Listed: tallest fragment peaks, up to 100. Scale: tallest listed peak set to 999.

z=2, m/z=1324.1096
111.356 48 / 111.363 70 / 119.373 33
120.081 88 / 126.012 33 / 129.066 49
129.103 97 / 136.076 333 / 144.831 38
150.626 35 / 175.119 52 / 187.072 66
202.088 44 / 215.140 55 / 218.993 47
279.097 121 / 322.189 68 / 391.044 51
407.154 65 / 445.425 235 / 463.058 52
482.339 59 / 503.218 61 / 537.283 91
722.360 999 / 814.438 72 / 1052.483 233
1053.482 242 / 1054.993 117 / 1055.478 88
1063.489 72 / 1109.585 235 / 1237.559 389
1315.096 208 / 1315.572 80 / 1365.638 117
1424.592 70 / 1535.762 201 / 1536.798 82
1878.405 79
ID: EIYDQFGEEGLKGGAGGTDGQGGTFR picked at isotope +1
Conf.: probable
Mods: none; Formula: C113H168N32O42; Calculated monoisotopic mass: 2645.1994 Da; Intensity explained: 72%; Backbone bonds with an ion: 9 of 25; Protein match: DnaJ homolog subfamily B member 4 (DNAJB4, Q9UDY4); Position in protein: 62-87; Precursor neutral mass: 2646.205 Da (M+1 peak); Residues the ladder does not order: E1-D4, Q5-E9, G10-L11, G13-A15, G16-D19, G20-Q21, G22-T24
Ions assigned: 120.081 = immonium F, 129.066 = int. GA, 136.076 = immonium Y, 175.119 = y1, 187.072 = int. GE, 215.140 = a2, 279.097 = int. YD, 322.189 = y2, 407.154 = int. YDQ, 503.218 = b4-H2O, 537.283 = y5, 722.360 = y7, 1052.483 = y11, 1053.482 = y11 M+1, 1054.993 = y22-NH3(2+), 1055.478 = b21(2+), 1063.489 = y22(2+), 1237.559 = y14, 1315.096 = prec-NH3(2+), 1365.638 = y15, 1535.762 = y17

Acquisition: Species of origin: Homo sapiens. Proteolysis: trypsin. The method of fragmentation was HCD.